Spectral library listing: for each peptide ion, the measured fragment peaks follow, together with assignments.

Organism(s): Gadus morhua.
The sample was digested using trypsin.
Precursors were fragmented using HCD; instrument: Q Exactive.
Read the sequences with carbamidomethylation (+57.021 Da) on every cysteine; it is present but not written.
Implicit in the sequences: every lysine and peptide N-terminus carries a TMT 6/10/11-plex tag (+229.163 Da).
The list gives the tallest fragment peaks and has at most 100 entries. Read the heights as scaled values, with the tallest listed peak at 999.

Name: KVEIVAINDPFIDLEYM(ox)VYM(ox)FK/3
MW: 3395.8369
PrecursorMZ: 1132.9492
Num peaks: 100
120.0810 87 imm. F
125.2177 129
125.2268 93
125.2333 46
125.2374 221
125.2394 44
125.2466 78
125.2568 78
125.2670 52
125.2751 217
125.2849 73
125.2932 75
125.2962 66
125.3142 70
136.0757 44 imm. Y
138.0549 70
183.1491 45
204.0864 49
217.1334 144 int(PF-CO)
229.1182 48 int(VE)
230.0810 45
230.1700 283 whole tag
245.1282 191 int(PF)
248.1806 186
311.1059 61 int(YM(ox))
358.1602 53 int(DLE)
360.1547 61 int(DPF)
376.2754 364 y1+
408.2727 231 b3++
450.8170 58
464.8149 225 b4++
473.2392 245 int(DPFI)
500.3513 66
500.8716 65
501.0278 123
501.1735 46
514.3489 462 b5++
523.3439 276 y2+
531.3339 102
535.8703 47
549.3663 50
549.8677 684 b6++
587.4280 158 b1+
606.3806 243 y3-CH4SO+
606.4099 192 b7++
640.4598 46
659.3500 55
663.4304 130 b8++
670.3807 125 y3+
686.4959 103 b2+
712.4327 71 b9-NH3++
712.6918 64
712.9330 112 b9-NH3++ M+1
720.4428 54
720.9443 999 b9++
769.4415 354 y4-CH4SO+
769.9717 110
787.4941 73
815.5388 197 b3+
829.0070 85
833.4425 233 y4+
833.9958 52 b11-H2O++
834.4946 65 b11-NH3++
843.0051 138 b11++
868.5127 163 y5-CH4SO+
899.5417 46 b12++
900.5448 48
900.6271 69 a4+
928.6225 219 b4+
932.5093 108 y5+
949.0471 58
951.5486 124
957.0601 169 b13++
988.5180 47
1001.5172 64
1015.5470 114 y6-CH4SO+
1027.6910 274 b5+
1053.4961 54
1057.6222 52
1079.5414 46 y6+
1098.7278 350 b6+
1104.0491 55
1114.6123 151
1178.6108 137 y7-CH4SO+
1211.8109 195 b7+
1243.6506 63
1244.6675 78
1307.6510 59 y8-CH4SO+
1308.6525 98
1325.8521 144 b8+
1333.3656 54
1420.7301 63 y9-CH4SO+
1440.8806 337 b9+
1471.7625 93
1472.7676 111
1535.7589 59 y10-CH4SO+
1537.7664 60
1638.8567 91
1741.4750 48
2004.1105 111
Confidence: secure, 99%

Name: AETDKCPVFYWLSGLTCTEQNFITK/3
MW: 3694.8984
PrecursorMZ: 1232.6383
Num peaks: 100
125.2087 47
125.2178 61
125.2281 67
125.2371 117
125.2402 69
125.2474 65
125.2562 42
125.2674 55
125.2767 170
125.2852 37
125.2949 80
125.2981 43
125.3059 41
125.3152 48
159.0916 80 imm. W
230.1702 420 whole tag
248.1806 50
262.0855 34 int(TC)
301.2070 65 b1+
350.1495 36 int(YW)
376.2753 287 y1+
430.2493 105 b2+
477.3232 570 y2+
500.8719 41
501.0254 73
501.1914 44
502.2954 33 b5++
563.3369 37
568.3126 83
582.3098 307 b6++
590.4071 321 y3+
630.8362 115 b7++
646.3243 363 b4+
666.3728 315
679.8699 51
680.3706 561 b8++
714.4174 34 int(KCPV)
731.9071 62
737.4759 289 y4+
739.9075 171
753.4073 46
753.9047 820 b9++
754.4059 867 b9++ M+1
821.4388 217
835.4363 888 b10++
835.9376 999 b10++ M+1
851.5187 259 y5+
863.9461 41
906.4828 61
906.9836 82
914.4781 252
928.4763 305 b11++
928.9771 431 b11++ M+1
962.5518 70 y6-NH3+
971.5215 52
979.5768 178 y6+
985.0175 186 b12++
985.5191 296 b12++ M+1
1003.5813 67 b5+
1019.5273 57 b13-H2O++
1020.0309 90 b13-H2O++ M+1
1028.5321 63 b13++
1029.0370 149 b13++ M+1
1048.0387 103 b14-H2O++
1057.0427 75 b14++
1057.5457 138 b14++ M+1
1072.6038 47
1090.6041 33 y7-H2O+
1108.6204 118 y7+
1114.0867 63
1135.6207 52 a6+
1155.6056 40 b16-NH3++
1163.6121 93 b6+
1209.6666 139 y8+
1227.2968 38
1331.7401 66 a8+
1333.3896 52
1351.6774 37 y9-H2O+
1352.6797 59 y9-NH3+
1359.7369 117 b8+
1369.6967 154 y9+
1470.7448 168 y10+
1479.8080 36
1506.8038 100 b9+
1507.8035 113 b9+ M+1
1583.8242 44 y11+
1640.8489 73 y12+
1641.8547 122 y12+ M+1
1669.8630 83 b10+
1670.8669 115 b10+ M+1
1727.8818 145 y13+
1728.8833 182 y13+ M+1
1741.5470 34
1770.8928 33
1840.9686 65 y14+
1855.9357 35 b11+
1856.9412 51 b11+ M+1
1970.0275 51
2004.1691 86
2028.0492 59
Confidence: secure, 99%

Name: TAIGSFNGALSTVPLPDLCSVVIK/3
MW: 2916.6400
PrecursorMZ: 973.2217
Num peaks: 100
110.0717 33
120.0810 111 imm. F
125.2220 34
125.2329 19
125.2396 21
125.2425 43
125.2507 26
125.2598 24
125.2790 48
125.2980 25
136.0758 39
138.0550 26
155.1179 19
171.0765 25
172.0717 35 int(NG)
183.1129 21 int(LS-H2O)
183.1492 71 int(PL-CO)
201.1233 20 int(LS)
204.0868 23
211.1441 49 int(PL)
213.0870 84 int(PD)
230.1703 152 whole tag
243.1088 29 int(NGA)
248.1807 100
262.1185 38 int(FN)
266.1499 45
298.1759 20 int(TVP)
319.1397 18 int(FNG)
326.1709 82 int(LPD)
331.2178 31 b1+
345.1553 26
376.2756 293 y1+
394.7287 48
395.1926 22
402.2548 86 b2+
423.2232 27 int(PLPD)
451.7502 19
458.2067 25
460.7554 64
480.2613 35
486.2018 72 int(PDLC)
487.3447 25 a3+
488.7643 19
489.2664 999
489.3598 250 y2+
501.0521 28
515.3393 173 b3+
515.7795 41
524.7849 124
536.3080 26 int(PLPDL)
572.3607 88 b4+
573.2336 23 int(PDLCS)
581.3276 23
588.4282 297 y3+
630.3644 37 y9++
641.3824 54 b5-H2O+
644.3083 25
654.2914 46
656.4178 25
659.3929 201 b5+
672.3020 48 int(PDLCSV)
687.4969 74 y4+
696.3389 19 int(PLPDLC)
755.4849 32
764.4879 27
771.3704 33
772.4147 30
774.5291 129 y5+
778.4634 19 a6+
788.4493 39 b6-H2O+
803.4628 22
806.4611 128 b6+
853.5365 30
854.4445 19
864.4269 24
882.4404 27
902.5569 30
916.5484 27 y6-H2O+
920.5040 102 b7+
934.5596 101 y6+
977.5255 154 b8+
981.5079 50
1020.5678 55 a9+
1031.5364 61 b9-NH3+
1047.6427 63 y7+
1048.5627 445 b9+
1094.5909 19
1161.6470 93 b10+
1230.6642 25 b11-H2O+
1248.6770 38 b11+
1259.7227 196 y9+
1313.7045 33
1331.7159 92 b12-H2O+
1349.7228 30 b12+
1373.8087 18
1430.7875 29 b13-H2O+
1448.7946 28 b13+
1449.7952 36 b13+ M+1
1469.8593 375 y11+
2004.1792 30
Confidence: secure, 99%

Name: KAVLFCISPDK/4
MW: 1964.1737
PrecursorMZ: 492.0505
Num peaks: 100
110.0714 153
116.0165 57
120.0808 423 imm. F
125.2261 29
125.2372 21
125.2425 21
125.2443 25
125.2471 29
125.2556 24
125.2651 23
125.2747 17
125.2849 50
125.2941 17
125.3045 28
133.0428 244 imm. C(cam)
136.0754 54
143.1176 32
157.0969 20 int(SP-CO)
159.0761 29
159.0913 91
165.1019 32
170.0596 37
173.1281 23 int(IS-CO)
173.1494 19
175.1186 36
183.1123 19 int(IS-H2O)
185.0917 36 int(SP)
188.1593 20
198.3610 32
201.1230 42 int(IS)
213.0865 19 int(PD)
230.1697 344 whole tag
232.1114 19
234.1273 42
246.1264 25
248.1802 319
261.1380 20
289.1329 75
294.2172 19 b1++
294.6805 219 y3++
298.1645 17
306.1592 76
313.2427 16
315.7377 29
317.1272 23
329.2375 22
329.7353 124 b2++
334.1540 24
338.1966 23 y4++
343.2530 21
361.1532 23 int(CIS)
365.2721 187
367.2290 16
375.2719 20
376.2747 740 y1+
377.2378 38
378.7661 34
379.2694 565 b3++
421.8139 129
428.2848 75
433.2963 22
435.3092 67
435.8114 999 b4++
447.3121 21
473.3272 18
474.2755 18 y2-NH3+
487.3078 28
487.3501 21
495.3479 199
501.0625 32
501.2177 17
501.2863 19
504.3328 100
508.8441 45
509.3456 800 b5++
517.8586 154
524.3066 35
541.3323 22
543.3549 29
543.8563 456
574.8626 36
575.3633 568
587.3513 35
587.4277 25 b1+
588.3544 892 y3+
600.3990 24
631.9059 24
645.9019 17 b7++
651.4016 162
652.3649 30
658.4650 30 b2+
675.3862 179 y4+
757.5324 61 b3+
798.4700 60
808.3745 18
870.6160 85 b4+
1017.6841 50 b5+
1086.7056 17
1177.7168 18 b6+
2004.3181 19
Confidence: secure, 99%

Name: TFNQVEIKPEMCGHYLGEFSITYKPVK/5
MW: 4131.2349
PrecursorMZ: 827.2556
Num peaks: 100
110.0717 723 imm. H
120.0811 189 imm. F
125.2224 91
125.2399 46
125.2428 119
125.2509 46
125.2604 62
125.2802 154
125.2995 105
125.3181 49
136.0759 182 imm. Y
167.0929 125
175.1191 55
230.1705 588 whole tag
248.1810 450
249.1600 55
313.2437 46
331.2180 85 b1+
360.6971 68
371.2161 191
376.2758 350 y1+
427.7579 128
465.3314 82 y4++
473.3286 47
478.2864 71 b2+
484.3004 85
501.0426 78
546.8630 94 y5++
571.3947 46
572.3975 833 y3+
592.3300 104 b3+
597.3871 286 y6++
600.3924 54 int(EIK)
604.3660 87 int(TYK-H2O)
622.3768 57 int(TYK)
653.9294 169 y7++
684.2597 214
695.6978 52
695.9253 60
697.4456 328 y8++
701.3699 539
709.4225 64
709.9247 999 b8++
710.7014 499 b14+++
712.2555 62 int(PEMCGH)
714.0790 55 y14+++
720.3890 287 b4+
741.4235 51
755.7244 211
765.0563 257 b15+++
770.9793 323 y9++
793.4188 49
801.1647 91
801.4151 126
801.6666 137
802.7506 110 b16+++
819.4586 134 b5+
821.7562 62 b17+++
822.0923 125 b17+++ M+1
822.9730 212 b10++
823.8516 56 precursor-NH3^5
824.0535 99 precursor-NH3^5 M+1
824.2543 68 precursor-NH3^5 M+2
835.5004 197 y10++
855.5085 51
855.7747 46
863.5104 84
864.0115 942 y11++
864.7717 141 b18+++
888.4934 95 b11++
905.4725 64 y19+++
920.5538 628 y12++
929.6559 123 y4+
936.8026 66
943.1385 53
948.4990 198 b6+
951.5121 51
954.5114 68
968.5078 183 b12++
983.0229 47
983.5284 69
994.5359 75
994.7862 99
995.0355 118
995.2877 141
996.5189 67
997.0189 732 b13++
1002.0854 283 y13++
1051.5498 74
1061.5833 83 b7+
1065.5461 111 b14++
1092.7192 78 y5+
1105.6001 49
1155.6288 86
1193.7666 158 y6+
1268.7118 62
1418.8347 50 b8+
1571.8969 50
1572.8998 54
2004.1444 66
Confidence: secure, 99%